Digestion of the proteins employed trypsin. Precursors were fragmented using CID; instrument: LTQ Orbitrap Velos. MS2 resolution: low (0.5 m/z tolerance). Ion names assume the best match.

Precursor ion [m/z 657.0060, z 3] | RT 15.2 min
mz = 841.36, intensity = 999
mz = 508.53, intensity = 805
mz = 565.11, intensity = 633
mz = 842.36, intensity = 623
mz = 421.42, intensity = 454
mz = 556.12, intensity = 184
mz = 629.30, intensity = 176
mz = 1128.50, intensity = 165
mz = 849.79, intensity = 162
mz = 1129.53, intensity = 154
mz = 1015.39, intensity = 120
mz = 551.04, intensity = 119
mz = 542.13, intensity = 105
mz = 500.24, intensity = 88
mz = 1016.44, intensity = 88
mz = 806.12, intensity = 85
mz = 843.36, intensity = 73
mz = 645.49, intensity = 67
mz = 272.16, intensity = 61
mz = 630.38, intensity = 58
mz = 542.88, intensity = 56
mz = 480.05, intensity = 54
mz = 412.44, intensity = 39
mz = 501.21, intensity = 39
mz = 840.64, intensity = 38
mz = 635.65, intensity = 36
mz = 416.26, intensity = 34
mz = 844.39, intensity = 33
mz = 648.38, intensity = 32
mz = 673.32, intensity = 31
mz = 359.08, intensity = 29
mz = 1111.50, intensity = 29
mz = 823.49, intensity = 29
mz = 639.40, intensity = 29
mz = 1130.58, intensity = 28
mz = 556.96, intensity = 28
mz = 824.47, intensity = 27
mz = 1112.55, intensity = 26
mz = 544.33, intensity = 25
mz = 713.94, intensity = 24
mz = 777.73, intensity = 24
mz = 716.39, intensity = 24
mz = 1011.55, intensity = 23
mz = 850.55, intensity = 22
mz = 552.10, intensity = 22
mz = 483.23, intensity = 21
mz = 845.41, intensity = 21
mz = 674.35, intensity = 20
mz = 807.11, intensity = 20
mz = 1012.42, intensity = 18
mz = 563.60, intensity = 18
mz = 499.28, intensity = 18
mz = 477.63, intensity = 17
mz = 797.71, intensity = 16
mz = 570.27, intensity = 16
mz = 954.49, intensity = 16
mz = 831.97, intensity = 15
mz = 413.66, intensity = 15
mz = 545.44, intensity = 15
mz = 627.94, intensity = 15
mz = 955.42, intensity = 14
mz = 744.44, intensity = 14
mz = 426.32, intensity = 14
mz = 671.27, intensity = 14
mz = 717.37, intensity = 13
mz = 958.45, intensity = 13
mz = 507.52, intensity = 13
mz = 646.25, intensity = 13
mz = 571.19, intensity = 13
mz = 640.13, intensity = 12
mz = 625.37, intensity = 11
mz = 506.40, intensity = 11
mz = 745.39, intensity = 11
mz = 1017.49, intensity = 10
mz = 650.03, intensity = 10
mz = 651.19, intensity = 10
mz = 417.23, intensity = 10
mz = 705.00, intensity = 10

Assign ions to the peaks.
y2 +PR 272.16; y3 +S 359.08; y4 +G 416.26; y5 +Q 544.33; y6 +E 673.32; y8 +PA 841.36; y8 2+ 421.42; y9 +L 954.49; y10 +G 1011.55; b4 629.30; b5 +S 716.39; b8 +QNG 1015.39; b8 2+ 508.53; b9 +L 1128.50; b9 2+ 565.11; b14 2+ 806.12; b15 2+ +S 849.79; b9-NH3 1111.50; y4 isotope 417.23; b4 isotope 630.38; b5 isotope 717.37; y8 isotope 842.36; y10 isotope 1012.42; b8 isotope 1016.44; b9-NH3 isotope 1112.55

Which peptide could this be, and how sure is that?
[TMT6plex]-GDQVSQNGLPAEQGSPR
P(correct): 0.99

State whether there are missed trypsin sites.
No missed sites.

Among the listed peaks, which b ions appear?
b4, b5, b8, b9, b14 and b15.

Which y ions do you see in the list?
y2, y3, y4, y5, y6, y8, y9 and y10.

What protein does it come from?
Spectrin beta chain, non-erythrocytic 1 (Sptbn1, Q62261), residues 2123 to 2139.